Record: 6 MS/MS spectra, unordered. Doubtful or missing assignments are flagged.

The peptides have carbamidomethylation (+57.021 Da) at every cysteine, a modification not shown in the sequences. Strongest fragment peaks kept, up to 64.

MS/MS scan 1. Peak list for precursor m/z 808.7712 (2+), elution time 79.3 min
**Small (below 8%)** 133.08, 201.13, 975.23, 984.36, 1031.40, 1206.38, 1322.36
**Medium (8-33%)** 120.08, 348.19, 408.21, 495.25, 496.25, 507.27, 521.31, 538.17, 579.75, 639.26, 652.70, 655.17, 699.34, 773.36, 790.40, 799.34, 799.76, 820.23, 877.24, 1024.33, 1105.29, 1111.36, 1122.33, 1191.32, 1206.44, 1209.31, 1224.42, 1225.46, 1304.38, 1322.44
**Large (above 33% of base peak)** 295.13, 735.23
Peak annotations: immonium F at 120.08, y2 at 295.13, int. FSL at 348.19, y3 at 408.21, y4 at 495.25, y6 at 699.34, p-H2O++ at 799.76, b7-H3PO4 at 820.23, b8-H3PO4 at 877.24, b8 at 975.23, b9-H3PO4 at 1024.33, b10-H3PO4 at 1111.36, b10-H2O at 1191.32, b10 at 1209.31, b11-H3PO4 at 1224.42, b11 at 1322.44
Peptide candidates:
1) EES[Phospho]DDDM[Oxidation]GFSLFE, good, 90%

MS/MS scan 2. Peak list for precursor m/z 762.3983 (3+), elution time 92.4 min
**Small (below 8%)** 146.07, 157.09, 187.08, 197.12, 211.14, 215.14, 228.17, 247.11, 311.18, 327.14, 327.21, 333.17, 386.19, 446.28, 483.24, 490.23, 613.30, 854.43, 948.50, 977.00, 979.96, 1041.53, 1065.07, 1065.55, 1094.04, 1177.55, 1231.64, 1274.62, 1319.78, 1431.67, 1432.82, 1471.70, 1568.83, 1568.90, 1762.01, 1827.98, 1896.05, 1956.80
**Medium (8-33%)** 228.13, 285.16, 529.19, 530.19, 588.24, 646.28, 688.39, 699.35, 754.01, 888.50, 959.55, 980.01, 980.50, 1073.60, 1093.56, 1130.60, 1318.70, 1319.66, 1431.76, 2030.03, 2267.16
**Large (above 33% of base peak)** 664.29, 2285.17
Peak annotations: int. GVA at 228.13, a3 at 228.17, y3 at 333.17, y6 at 688.39, b16++ at 699.35, b9 at 854.43, y8 at 888.50, y9 at 959.55, b21++ at 977.00, y20++ at 980.01, b22++ at 1041.53, y11 at 1073.60, y23++ at 1093.56, y12 at 1130.60, y13 at 1231.64, y14 at 1318.70, y15 at 1431.76, y16 at 1568.83, y21 at 2030.03, p at 2285.17
Peptide candidates:
1) VGVAGVM[Oxidation]SHISTGGGASLELLEGK, firm, 99%

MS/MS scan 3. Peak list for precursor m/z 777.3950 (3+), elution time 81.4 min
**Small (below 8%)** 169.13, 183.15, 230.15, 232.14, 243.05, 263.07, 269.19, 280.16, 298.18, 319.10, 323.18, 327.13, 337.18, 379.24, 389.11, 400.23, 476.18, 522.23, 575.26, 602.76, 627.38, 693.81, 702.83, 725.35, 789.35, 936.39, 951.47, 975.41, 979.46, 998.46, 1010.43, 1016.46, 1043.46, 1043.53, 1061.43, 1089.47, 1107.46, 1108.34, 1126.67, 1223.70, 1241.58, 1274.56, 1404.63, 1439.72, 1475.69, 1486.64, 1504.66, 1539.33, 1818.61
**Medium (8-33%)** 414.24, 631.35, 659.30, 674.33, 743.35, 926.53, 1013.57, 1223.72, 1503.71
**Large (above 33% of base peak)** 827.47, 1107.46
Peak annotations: y2 at 232.14, int. M[Oxidation]D at 263.07, int. PLS at 298.18, y9++ at 414.24, b5 at 575.26, b11++ at 602.76, y7 at 631.35, b12++ at 659.30, b6 at 674.33, b13-H2O++ at 693.81, b13++ at 702.83, y22+++ at 725.35, b14-H2O++ at 743.35, b7 at 789.35, y9 at 827.47, y10 at 926.53, b8 at 936.39, b9-H2O at 975.41, y11 at 1013.57, b10-CH4SO at 1043.46, b10 at 1107.46, y12 at 1126.67, y13 at 1223.72, b13 at 1404.63, a14 at 1475.69, b14 at 1503.71
Peptide candidates:
1) RGM[Oxidation]DVVDM[Oxidation]GNPLSVPVGGATLGR, firm, 99%

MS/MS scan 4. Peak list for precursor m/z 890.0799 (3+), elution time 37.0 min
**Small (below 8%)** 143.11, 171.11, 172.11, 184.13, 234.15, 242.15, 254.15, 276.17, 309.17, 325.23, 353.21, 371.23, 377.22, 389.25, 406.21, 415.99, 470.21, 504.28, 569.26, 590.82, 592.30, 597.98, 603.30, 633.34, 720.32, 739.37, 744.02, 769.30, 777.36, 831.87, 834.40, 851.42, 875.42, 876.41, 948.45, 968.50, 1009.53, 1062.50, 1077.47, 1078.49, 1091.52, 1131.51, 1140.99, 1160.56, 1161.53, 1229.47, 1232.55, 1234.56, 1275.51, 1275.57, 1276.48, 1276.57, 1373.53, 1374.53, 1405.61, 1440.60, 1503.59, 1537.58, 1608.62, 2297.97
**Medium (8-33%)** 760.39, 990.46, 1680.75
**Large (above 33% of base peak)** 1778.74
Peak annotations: y2 at 234.15, b3-H2O at 254.15, b4-H2O at 353.21, b4 at 371.23, y6 at 592.30, y9 at 777.36, y10 at 834.40, y12 at 948.45, y14 at 1062.50, y15-H3PO4 at 1131.51, y29-NH3++ at 1140.99, y15 at 1229.47, y16-H3PO4 at 1232.55, y29 at 2297.97
Peptide candidates:
1) LASVPSGGGGGVAVASATS[Phospho]GGGGGGGASAAESK, fair, 80%
2) LASVPSGGGGGVAVASAT[Phospho]SGGGGGGGASAAESK, speculative, 5%
3) anything else, speculative, 15%
The site of the modification is ambiguous.

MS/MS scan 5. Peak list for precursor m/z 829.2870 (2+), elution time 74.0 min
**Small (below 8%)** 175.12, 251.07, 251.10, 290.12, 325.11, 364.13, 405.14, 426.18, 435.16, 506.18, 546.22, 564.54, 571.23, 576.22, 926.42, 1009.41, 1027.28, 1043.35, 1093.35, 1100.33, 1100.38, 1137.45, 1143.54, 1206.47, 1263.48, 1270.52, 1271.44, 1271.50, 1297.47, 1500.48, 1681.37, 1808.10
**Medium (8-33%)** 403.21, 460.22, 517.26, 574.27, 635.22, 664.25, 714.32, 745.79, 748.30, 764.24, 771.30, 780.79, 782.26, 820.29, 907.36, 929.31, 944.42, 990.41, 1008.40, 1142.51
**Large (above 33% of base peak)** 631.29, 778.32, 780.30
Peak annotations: b3-H3PO4 at 290.12, b4-H3PO4 at 405.14, int. TEM[Oxidation]G at 435.16, y6 at 460.22, y7 at 517.26, y8 at 574.27, y9 at 631.29, y15++ at 664.25, y10-CH4SO at 714.32, y16++ at 745.79, y10 at 778.32, p-H3PO4++ at 780.30, b7-H3PO4 at 782.26, p-H2O++ at 820.29, y11 at 907.36, b8-H3PO4 at 929.31, y12-CH4SO at 944.42, y12-H2O at 990.41, b8 at 1027.28, b10-H3PO4 at 1043.35, b11-H3PO4 at 1100.38, y13-H2O at 1137.45, y14-CH4SO at 1206.47, b14-H3PO4 at 1271.44
Peptide candidates:
1) S[Phospho]YGDM[Oxidation]TEM[Oxidation]GGGGGGGGR, good, 95%

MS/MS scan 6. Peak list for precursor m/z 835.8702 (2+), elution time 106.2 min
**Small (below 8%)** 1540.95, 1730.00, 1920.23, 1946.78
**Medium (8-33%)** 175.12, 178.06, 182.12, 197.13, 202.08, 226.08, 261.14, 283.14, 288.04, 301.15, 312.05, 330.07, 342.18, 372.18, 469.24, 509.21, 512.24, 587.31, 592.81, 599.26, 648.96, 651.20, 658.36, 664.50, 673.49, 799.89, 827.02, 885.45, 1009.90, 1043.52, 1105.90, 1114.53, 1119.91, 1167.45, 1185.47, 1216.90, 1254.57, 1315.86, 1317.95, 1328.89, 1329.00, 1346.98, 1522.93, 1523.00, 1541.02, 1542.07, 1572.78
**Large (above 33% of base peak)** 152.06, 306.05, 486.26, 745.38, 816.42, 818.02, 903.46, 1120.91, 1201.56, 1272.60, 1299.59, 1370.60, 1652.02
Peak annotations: y1 at 175.12, b3-H2O at 283.14, b3 at 301.15, b4 at 372.18, y4-NH3 at 469.24, y4 at 486.26, b6-H2O at 512.24, y5 at 587.31, y6 at 658.36, y7 at 745.38, y8 at 816.42, y9-H2O at 885.45, y9 at 903.46, y11-H3PO4 at 1043.52, y12-H3PO4 at 1114.53, b13-H2O at 1167.45, b13 at 1185.47, y13-H3PO4 at 1201.56, y14-H3PO4 at 1272.60, y14 at 1370.60
Peptide candidates:
1) NSVASAS[Phospho]ASASATPVDR, good, 95%

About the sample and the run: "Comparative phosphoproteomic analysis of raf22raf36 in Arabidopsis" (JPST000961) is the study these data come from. Origin (species): Arabidopsis thaliana. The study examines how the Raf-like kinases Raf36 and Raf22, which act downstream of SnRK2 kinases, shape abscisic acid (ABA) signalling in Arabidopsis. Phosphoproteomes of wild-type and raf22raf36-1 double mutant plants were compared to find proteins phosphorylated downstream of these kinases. Protease: trypsin. MS/MS acquired on TripleTOF 5600.